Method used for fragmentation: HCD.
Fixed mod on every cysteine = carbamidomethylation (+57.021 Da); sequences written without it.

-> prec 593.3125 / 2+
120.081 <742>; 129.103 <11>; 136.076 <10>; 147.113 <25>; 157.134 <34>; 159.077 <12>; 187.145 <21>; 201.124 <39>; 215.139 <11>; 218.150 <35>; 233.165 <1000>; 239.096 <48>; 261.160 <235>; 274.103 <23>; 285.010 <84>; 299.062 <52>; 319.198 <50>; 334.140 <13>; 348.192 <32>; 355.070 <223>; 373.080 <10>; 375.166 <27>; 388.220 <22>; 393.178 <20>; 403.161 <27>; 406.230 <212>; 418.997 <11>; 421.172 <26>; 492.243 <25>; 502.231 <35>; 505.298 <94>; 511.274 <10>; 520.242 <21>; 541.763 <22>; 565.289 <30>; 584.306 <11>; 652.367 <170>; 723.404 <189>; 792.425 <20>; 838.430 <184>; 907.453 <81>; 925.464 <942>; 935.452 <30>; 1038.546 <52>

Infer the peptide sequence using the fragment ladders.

Precursor m/z 593.3125 at 2+ works out to 1184.610 Da neutral mass.

y ions in order from the C-terminus, measured from water plus a proton (19.018):
y1 147.113: +128.095 = K
y2 218.150: +71.037 = A
y3 319.198: +101.048 = T
y4 406.230: +87.032 = S
y5 505.298: +99.068 = V
y6 652.367: +147.069 = F
y7 723.404: +71.037 = A
y8 838.430: +115.026 = possibly D
y9 925.464: +87.034 = S
y10 1038.546: +113.082 = L/I
Step from the final y ion to the whole peptide (MH+): 147.07 = F

Reading from the N-terminal end, the b series starts at a proton (1.007):
b2 261.160: +260.153 = a gap, perhaps F + L/I
b3 348.192: +87.032 = S

These steps get as far as FLS[115.026 Da]AFVSTAK, leaving the gaps open. Mass does not tell L from I, so L stands for either.

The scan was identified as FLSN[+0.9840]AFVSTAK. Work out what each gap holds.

The gap of 115.026 is N[+0.9840], calculated 115.027.
The peptide's calculated mass is 1184.608 Da.

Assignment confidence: high, 99%
What each peak is: 120.08 = imm(F), 129.10 = y1-H2O, 147.11 = y1, 201.12 = y2-NH3, 218.15 = y2, 233.17 = a2, 261.16 = b2, 274.10 = SN[+0.9840]A internal, 319.20 = y3, 334.14 = N[+0.9840]AF internal, 348.19 = b3, 388.22 = y4-H2O, 406.23 = y4, 421.17 = SN[+0.9840]AF internal, 505.30 = y5, 584.31 = precursor-H2O++, 652.37 = y6, 723.40 = y7, 838.43 = y8, 907.45 = y9-H2O, 925.46 = y9, 1038.55 = y10